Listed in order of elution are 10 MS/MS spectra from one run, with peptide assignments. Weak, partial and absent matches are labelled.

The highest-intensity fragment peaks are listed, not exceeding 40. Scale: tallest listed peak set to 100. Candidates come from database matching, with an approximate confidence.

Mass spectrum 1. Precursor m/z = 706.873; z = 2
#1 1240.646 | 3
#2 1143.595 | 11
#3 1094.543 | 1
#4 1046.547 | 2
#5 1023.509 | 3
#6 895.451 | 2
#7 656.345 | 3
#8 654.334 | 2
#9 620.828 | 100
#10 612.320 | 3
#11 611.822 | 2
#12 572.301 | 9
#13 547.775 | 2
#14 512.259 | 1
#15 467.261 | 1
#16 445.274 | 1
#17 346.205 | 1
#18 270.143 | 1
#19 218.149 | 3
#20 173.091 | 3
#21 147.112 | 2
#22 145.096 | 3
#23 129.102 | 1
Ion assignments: 147.11 is y1 | 218.15 is y2 | 346.21 is y3 | 445.27 is y4 | 1046.55 is y10 | 1143.60 is y11 | 572.30 is y11²⁺ | 1240.65 is y12 | 620.83 is y12²⁺ | 656.35 is y13²⁺ | 173.09 is b2 | 270.14 is b3 | 129.10 is y1-H2O | 611.82 is y12-H2O²⁺ | 612.32 is y12-NH3²⁺ | 145.10 is a2 | 467.26 is internal-PPGSK
Interpretation: TAPPGSKEAEVQAK
Assignment confidence: 99%
Bond coverage: 8 of 13; Organism: Homo sapiens; Order not shown by the fragments: G5-E10

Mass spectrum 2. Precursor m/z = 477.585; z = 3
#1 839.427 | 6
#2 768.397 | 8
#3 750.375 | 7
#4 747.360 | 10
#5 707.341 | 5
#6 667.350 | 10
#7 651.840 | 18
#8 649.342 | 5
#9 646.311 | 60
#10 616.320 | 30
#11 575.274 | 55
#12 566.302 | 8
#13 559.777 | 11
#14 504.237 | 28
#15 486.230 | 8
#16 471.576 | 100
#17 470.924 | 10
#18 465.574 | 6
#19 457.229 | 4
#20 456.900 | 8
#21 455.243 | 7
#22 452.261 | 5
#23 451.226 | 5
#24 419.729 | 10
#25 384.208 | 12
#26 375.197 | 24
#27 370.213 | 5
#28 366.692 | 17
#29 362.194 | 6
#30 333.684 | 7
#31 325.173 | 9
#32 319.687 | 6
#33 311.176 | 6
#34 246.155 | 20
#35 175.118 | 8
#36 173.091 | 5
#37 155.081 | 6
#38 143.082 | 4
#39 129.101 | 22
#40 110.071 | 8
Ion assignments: 175.12 is y1 | 246.16 is y2 | 375.20 is y3 | 504.24 is y4 | 575.27 is y5 | 646.31 is y6 | 747.36 is y7 | 559.78 is y10²⁺ | 616.32 is y11²⁺ | 651.84 is y12²⁺ | 486.23 is y4-H2O | 452.26 is b4-NH3 | 566.30 is b5-NH3 | 667.35 is b6-NH3 | 333.68 is b6-H2O²⁺ | 768.40 is b7-NH3 | 384.21 is b7-H2O²⁺ | 839.43 is b8-NH3 | 419.73 is b8-H2O²⁺ | 455.24 is b9-H2O²⁺ | 471.58 is precursor-H2O³⁺ | 143.08 is internal-AA | 155.08 is internal-TA-H2O | 173.09 is internal-TA
Interpretation: QAIRNTTAAEEAR
Assignment confidence: 99%
Bond coverage: 10 of 12; Organism: Homo sapiens; Order not shown by the fragments: R4-T6

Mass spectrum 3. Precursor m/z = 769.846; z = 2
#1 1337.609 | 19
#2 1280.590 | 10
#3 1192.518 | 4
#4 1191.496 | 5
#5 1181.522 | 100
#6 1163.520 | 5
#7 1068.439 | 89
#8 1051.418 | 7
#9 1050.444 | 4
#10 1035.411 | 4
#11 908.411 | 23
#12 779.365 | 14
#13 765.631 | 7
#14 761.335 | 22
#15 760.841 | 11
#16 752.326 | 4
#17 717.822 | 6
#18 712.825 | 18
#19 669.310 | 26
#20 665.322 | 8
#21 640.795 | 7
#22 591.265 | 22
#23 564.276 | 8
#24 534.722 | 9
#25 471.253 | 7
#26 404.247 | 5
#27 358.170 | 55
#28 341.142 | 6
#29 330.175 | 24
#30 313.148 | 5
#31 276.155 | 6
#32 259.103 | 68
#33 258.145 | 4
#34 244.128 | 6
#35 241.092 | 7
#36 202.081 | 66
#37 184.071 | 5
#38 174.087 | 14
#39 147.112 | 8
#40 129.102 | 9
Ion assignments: 147.11 is y1 | 276.16 is y2 | 404.25 is y3 | 564.28 is y4 | 665.32 is y5 | 779.37 is y6 | 908.41 is y7 | 1068.44 is y8 | 534.72 is y8²⁺ | 1181.52 is y9 | 591.27 is y9²⁺ | 1280.59 is y10 | 640.80 is y10²⁺ | 1337.61 is y11 | 669.31 is y11²⁺ | 712.83 is y12²⁺ | 202.08 is b2 | 259.10 is b3 | 358.17 is b4 | 471.25 is b5 | 129.10 is y1-H2O | 258.15 is y2-H2O | 1051.42 is y8-NH3 | 1163.52 is y9-H2O | 184.07 is b2-H2O | 241.09 is b3-H2O | 341.14 is b4-NH3 | 174.09 is a2 | 330.18 is a4 | 760.84 is precursor-H2O²⁺ | 761.34 is precursor-NH3²⁺ | 244.13 is internal-SGV
Interpretation: NSGVIC[+57.0215]ENTC[+57.0215]KEK
Assignment confidence: 90%
Bond coverage: 12 of 12; Organism: Homo sapiens; Order not shown by the fragments: none

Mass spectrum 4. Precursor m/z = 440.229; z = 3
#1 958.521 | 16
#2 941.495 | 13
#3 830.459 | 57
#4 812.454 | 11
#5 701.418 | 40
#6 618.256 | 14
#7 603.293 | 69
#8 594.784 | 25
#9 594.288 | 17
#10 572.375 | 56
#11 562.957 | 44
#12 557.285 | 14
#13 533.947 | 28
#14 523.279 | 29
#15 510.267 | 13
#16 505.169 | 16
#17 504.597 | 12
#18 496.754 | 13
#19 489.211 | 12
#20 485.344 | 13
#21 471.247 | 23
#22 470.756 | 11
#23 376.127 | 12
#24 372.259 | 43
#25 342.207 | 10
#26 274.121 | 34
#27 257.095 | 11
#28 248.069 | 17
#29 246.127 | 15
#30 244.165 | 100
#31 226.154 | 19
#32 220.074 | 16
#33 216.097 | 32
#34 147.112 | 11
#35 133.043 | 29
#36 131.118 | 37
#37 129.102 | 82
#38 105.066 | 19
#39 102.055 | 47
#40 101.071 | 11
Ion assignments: 147.11 is y1 | 244.17 is y2 | 372.26 is y3 | 485.34 is y4 | 572.38 is y5 | 701.42 is y6 | 830.46 is y7 | 958.52 is y8 | 523.28 is y9²⁺ | 603.29 is y10²⁺ | 274.12 is b2 | 489.21 is b4 | 618.26 is b5 | 129.10 is y1-H2O | 226.15 is y2-H2O | 342.21 is y6-H2O²⁺ | 812.45 is y7-H2O | 941.50 is y8-NH3 | 470.76 is y8-H2O²⁺ | 471.25 is y8-NH3²⁺ | 594.29 is y10-H2O²⁺ | 594.78 is y10-NH3²⁺ | 246.13 is a2 | 216.10 is internal-SQ | 220.07 is internal-C[+57.0215]S-CO | 248.07 is internal-C[+57.0215]S | 376.13 is internal-C[+57.0215]SQ | 505.17 is internal-C[+57.0215]SQE | 101.07 is immonium Q | 102.06 is immonium E | 133.04 is immonium C(cam)
Interpretation: IC[+57.0215]SQEESIKPK
Assignment confidence: 99%
Bond coverage: 10 of 10; Organism: Homo sapiens; Order not shown by the fragments: none

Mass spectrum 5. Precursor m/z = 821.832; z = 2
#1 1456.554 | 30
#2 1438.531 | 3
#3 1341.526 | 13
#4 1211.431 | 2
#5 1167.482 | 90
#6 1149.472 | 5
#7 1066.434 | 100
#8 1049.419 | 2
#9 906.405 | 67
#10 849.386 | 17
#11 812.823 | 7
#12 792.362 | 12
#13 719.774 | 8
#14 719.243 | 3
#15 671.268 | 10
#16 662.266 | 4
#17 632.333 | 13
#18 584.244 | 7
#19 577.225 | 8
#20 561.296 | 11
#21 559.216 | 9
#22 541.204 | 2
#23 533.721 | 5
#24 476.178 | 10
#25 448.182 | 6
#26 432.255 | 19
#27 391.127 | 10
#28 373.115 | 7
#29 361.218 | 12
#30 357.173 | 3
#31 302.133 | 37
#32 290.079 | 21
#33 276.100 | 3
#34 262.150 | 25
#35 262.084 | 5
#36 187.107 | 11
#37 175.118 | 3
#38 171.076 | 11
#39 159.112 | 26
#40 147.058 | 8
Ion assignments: 175.12 is y1 | 262.15 is y2 | 361.22 is y3 | 432.26 is y4 | 561.30 is y5 | 632.33 is y6 | 792.36 is y7 | 849.39 is y8 | 906.41 is y9 | 1066.43 is y10 | 533.72 is y10²⁺ | 1167.48 is y11 | 584.24 is y11²⁺ | 476.18 is b4 | 577.23 is b5 | 1149.47 is y11-H2O | 559.22 is b5-H2O | 719.24 is b6-H2O | 448.18 is a4 | 812.82 is precursor-H2O²⁺ | 159.11 is internal-VS-CO | 187.11 is internal-VS | 262.08 is internal-TC[+57.0215]
Interpretation: [+43.0058]-SVDMTC[+57.0215]GGC[+57.0215]AEAVSR
Assignment confidence: 99%
Bond coverage: 11 of 14; Organism: Homo sapiens; Order not shown by the fragments: S1-M4

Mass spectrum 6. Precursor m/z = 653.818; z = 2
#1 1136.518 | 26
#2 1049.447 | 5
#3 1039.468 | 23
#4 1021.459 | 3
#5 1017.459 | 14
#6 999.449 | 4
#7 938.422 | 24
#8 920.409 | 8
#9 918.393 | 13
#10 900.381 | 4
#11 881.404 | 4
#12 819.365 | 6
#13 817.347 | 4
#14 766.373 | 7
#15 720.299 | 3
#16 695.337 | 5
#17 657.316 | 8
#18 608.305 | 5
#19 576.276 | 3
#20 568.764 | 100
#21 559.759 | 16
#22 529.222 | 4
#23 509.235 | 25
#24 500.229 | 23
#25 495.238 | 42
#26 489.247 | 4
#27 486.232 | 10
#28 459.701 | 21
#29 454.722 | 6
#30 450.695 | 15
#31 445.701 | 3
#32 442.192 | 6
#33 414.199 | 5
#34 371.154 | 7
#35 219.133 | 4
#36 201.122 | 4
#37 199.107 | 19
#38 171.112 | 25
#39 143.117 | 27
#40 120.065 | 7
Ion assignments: 120.07 is y1 | 219.13 is y2 | 608.31 is y5 | 695.34 is y6 | 766.37 is y7 | 881.40 is y8 | 938.42 is y9 | 1039.47 is y10 | 1136.52 is y11 | 568.76 is y11²⁺ | 171.11 is b2 | 201.12 is y2-H2O | 920.41 is y9-H2O | 1021.46 is y10-H2O | 559.76 is y11-H2O²⁺ | 143.12 is a2 | 199.11 is internal-PT | 371.15 is internal-PTGD | 442.19 is internal-PTGDA | 489.25 is internal-KC[+57.0215]TV | 529.22 is internal-PTGDAS
Interpretation: AVPTGDASKC[+57.0215]TVT
Assignment confidence: 99%
Bond coverage: 9 of 12; Organism: Homo sapiens; Order not shown by the fragments: A1-V2, K9-T11

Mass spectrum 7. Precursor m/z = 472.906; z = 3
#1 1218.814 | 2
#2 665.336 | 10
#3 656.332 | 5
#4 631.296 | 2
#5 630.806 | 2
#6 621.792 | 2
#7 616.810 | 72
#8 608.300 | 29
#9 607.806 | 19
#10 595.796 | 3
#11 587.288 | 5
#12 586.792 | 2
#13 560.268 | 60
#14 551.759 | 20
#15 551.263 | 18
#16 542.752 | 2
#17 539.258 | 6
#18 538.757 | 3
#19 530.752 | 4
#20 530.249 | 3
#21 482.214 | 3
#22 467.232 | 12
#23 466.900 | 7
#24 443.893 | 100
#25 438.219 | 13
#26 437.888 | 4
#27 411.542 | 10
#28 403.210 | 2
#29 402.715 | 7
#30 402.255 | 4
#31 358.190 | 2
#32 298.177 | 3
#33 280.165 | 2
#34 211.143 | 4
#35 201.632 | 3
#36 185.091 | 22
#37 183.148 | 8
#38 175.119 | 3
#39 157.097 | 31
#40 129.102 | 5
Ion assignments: 175.12 is y1 | 402.26 is y3 | 201.63 is y3²⁺ | 402.72 is y6²⁺ | 467.23 is y7²⁺ | 560.27 is y9²⁺ | 616.81 is y10²⁺ | 411.54 is y10³⁺ | 665.34 is y11²⁺ | 443.89 is y11³⁺ | 185.09 is b2 | 298.18 is b3 | 621.79 is b11²⁺ | 551.26 is y9-H2O²⁺ | 551.76 is y9-NH3²⁺ | 607.81 is y10-H2O²⁺ | 608.30 is y10-NH3²⁺ | 656.33 is y11-H2O²⁺ | 280.17 is b3-H2O | 157.10 is a2 | 466.90 is precursor-H2O³⁺ | 183.15 is internal-PL-CO | 211.14 is internal-PL
Interpretation: SPLGEEMRDRAR
Assignment confidence: 99%
Bond coverage: 7 of 11; Organism: Homo sapiens; Order not shown by the fragments: G4-E5, M7-D9, R10-A11

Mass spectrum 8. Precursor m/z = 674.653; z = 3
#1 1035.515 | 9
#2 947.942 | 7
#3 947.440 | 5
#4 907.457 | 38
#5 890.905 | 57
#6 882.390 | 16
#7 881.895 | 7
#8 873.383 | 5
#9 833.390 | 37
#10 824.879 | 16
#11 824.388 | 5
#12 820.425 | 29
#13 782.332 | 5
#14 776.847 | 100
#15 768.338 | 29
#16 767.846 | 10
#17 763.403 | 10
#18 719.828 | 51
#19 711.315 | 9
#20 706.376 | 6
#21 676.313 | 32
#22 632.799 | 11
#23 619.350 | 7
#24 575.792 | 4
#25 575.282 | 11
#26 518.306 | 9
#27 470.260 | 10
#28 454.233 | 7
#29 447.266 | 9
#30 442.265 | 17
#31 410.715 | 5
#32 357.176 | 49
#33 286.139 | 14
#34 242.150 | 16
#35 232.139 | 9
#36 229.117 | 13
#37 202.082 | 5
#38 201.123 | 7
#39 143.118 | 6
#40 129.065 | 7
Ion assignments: 232.14 is y2 | 447.27 is y4 | 518.31 is y5 | 619.35 is y6 | 706.38 is y7 | 763.40 is y8 | 820.43 is y9 | 410.72 is y9²⁺ | 907.46 is y10 | 454.23 is y10²⁺ | 1035.52 is y11 | 575.28 is y12²⁺ | 632.80 is y13²⁺ | 676.31 is y14²⁺ | 719.83 is y15²⁺ | 776.85 is y16²⁺ | 833.39 is y17²⁺ | 890.91 is y18²⁺ | 947.44 is y19²⁺ | 129.07 is b2 | 242.15 is b3 | 357.18 is b4 | 470.26 is b5 | 711.32 is y15-NH3²⁺ | 767.85 is y16-H2O²⁺ | 768.34 is y16-NH3²⁺ | 824.39 is y17-H2O²⁺ | 824.88 is y17-NH3²⁺ | 881.90 is y18-H2O²⁺ | 882.39 is y18-NH3²⁺ | 442.27 is a5 | 201.12 is internal-LD-CO | 202.08 is internal-NS | 229.12 is internal-LD | 286.14 is internal-GLD | 947.94 is y19²⁺ M+1
Interpretation: AGLDLNSSDNQSGGSTASKGR
Assignment confidence: 99%
Bond coverage: 17 of 20; Organism: Homo sapiens; Order not shown by the fragments: A1-G2, S18-K19, G20-R21

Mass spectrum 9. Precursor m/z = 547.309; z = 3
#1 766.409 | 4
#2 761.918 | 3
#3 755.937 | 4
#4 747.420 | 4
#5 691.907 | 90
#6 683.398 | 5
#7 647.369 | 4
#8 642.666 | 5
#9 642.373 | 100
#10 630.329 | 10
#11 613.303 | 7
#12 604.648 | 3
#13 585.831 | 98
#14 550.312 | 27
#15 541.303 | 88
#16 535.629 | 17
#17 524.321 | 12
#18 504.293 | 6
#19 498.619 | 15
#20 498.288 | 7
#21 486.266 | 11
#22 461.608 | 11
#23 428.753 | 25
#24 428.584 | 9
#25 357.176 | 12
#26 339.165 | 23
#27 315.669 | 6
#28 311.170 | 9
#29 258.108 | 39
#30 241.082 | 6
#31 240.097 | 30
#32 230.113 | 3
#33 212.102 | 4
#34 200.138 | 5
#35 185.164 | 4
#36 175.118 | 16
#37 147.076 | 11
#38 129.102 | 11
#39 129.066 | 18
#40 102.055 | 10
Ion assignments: 175.12 is y1 | 630.33 is y5 | 315.67 is y5²⁺ | 428.75 is y7²⁺ | 486.27 is y8²⁺ | 550.31 is y9²⁺ | 585.83 is y10²⁺ | 642.37 is y11²⁺ | 428.58 is y11³⁺ | 691.91 is y12²⁺ | 461.61 is y12³⁺ | 755.94 is y13²⁺ | 504.29 is y13³⁺ | 258.11 is b2 | 357.18 is b3 | 613.30 is y5-NH3 | 683.40 is y12-NH3²⁺ | 747.42 is y13-NH3²⁺ | 240.10 is b2-H2O | 241.08 is b2-NH3 | 339.17 is b3-H2O | 766.41 is b7-H2O | 102.06 is a1 | 230.11 is a2 | 200.14 is internal-AK
Interpretation: EQVIAKDLLPSRDR
Assignment confidence: 99%
Bond coverage: 9 of 13; Organism: Homo sapiens; Order not shown by the fragments: P10-D13

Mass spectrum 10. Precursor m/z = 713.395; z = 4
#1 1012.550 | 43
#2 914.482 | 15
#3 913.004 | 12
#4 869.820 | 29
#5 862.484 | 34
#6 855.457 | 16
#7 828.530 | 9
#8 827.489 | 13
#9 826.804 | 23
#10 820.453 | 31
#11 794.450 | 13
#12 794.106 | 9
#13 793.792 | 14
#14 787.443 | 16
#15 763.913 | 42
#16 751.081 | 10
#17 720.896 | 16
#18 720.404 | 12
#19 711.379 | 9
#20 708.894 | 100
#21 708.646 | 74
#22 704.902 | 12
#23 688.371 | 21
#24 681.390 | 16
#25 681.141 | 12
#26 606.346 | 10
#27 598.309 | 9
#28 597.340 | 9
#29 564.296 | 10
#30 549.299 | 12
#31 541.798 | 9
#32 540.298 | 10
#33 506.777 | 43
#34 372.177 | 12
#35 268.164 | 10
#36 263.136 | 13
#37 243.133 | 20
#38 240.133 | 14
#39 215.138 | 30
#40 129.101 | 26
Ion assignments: 688.37 is y6 | 787.44 is y7 | 1012.55 is y9 | 506.78 is y9²⁺ | 720.40 is y13²⁺ | 763.91 is y14²⁺ | 820.45 is y15²⁺ | 751.08 is y20³⁺ | 793.79 is y21³⁺ | 826.80 is y22³⁺ | 869.82 is y23³⁺ | 243.13 is b2 | 372.18 is b3 | 549.30 is b9²⁺ | 540.30 is b9-H2O²⁺ | 215.14 is a2 | 708.65 is precursor-H2O⁴⁺ | 708.89 is precursor-NH3⁴⁺
Interpretation: ELEVKRVQDILSGIEKPQVSNIQAR via the M+1 peak
Assignment confidence: 80%
Alternative assignments: ELEVKRVQ[+0.9840]DILSGIEKPQVSNIQAR, 10%
Either deamidation, or the instrument picked a heavier isotope.
Organism: Homo sapiens

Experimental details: The sample originates from Homo sapiens. The fragments were produced by HCD.